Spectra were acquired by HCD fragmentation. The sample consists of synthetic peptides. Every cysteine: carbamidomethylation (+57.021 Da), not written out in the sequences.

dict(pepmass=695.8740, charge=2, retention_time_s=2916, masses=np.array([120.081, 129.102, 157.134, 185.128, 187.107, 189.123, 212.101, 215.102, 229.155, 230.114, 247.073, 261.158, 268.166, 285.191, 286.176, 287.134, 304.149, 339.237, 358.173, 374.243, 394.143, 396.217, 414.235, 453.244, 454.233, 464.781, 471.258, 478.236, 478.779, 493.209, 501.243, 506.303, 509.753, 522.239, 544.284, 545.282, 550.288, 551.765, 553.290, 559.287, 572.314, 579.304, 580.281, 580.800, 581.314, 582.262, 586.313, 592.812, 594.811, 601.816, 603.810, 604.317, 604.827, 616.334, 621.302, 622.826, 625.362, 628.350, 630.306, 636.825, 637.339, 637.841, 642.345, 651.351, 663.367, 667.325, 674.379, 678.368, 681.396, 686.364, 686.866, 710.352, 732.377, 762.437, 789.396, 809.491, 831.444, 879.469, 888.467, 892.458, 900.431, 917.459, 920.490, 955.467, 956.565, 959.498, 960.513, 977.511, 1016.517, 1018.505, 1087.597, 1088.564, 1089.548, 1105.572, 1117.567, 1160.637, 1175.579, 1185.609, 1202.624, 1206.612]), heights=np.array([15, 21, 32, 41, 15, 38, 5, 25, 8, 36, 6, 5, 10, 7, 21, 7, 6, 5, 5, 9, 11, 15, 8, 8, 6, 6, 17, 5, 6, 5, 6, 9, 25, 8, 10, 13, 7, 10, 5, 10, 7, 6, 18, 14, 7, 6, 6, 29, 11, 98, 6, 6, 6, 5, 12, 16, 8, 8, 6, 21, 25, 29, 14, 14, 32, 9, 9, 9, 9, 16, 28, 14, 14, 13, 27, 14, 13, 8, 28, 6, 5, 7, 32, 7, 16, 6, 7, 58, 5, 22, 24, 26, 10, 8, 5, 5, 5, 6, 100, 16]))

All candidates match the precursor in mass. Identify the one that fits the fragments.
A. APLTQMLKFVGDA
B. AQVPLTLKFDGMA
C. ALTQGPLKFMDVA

Result: C, ALTQGPLKFMDVA. Count the b and y ions that match: 1 for A, 2 for B and 22 for C.

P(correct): 99%
Matched peaks:
immonium F	120.081
a2	157.134
b2	185.128
DV-CO internal	187.107
y2	189.123
TQ-H2O internal	212.101
DV internal	215.102
TQ internal	230.114
MD internal	247.073
b3-H2O	268.166
b3	286.176
TQG internal	287.134
y3	304.149
PLK internal	339.237
FMD internal	394.143
b4	414.235
b5-H2O	453.244
b5-NH3	454.233
b5	471.258
b9^2	478.779
FMDV internal	493.209
KFMD internal	522.239
y10-H2O^2	544.284
y10^2	553.290
y5	582.262
b11-H2O^2	592.812
y11-H2O^2	594.811
b11^2	601.816
y11^2	603.810
y11^2 iso1	604.317
b12-H2O^2	642.345
b12^2	651.351
b7	681.396
parent-H2O^2	686.866
y6	710.352
PLKFMD internal	732.377
b8	809.491
y8	920.490
b9	956.565
y9-H2O	959.498
y9	977.511
b10	1087.597
y10	1105.572
b11-NH3	1185.609
b11	1202.624
y11	1206.612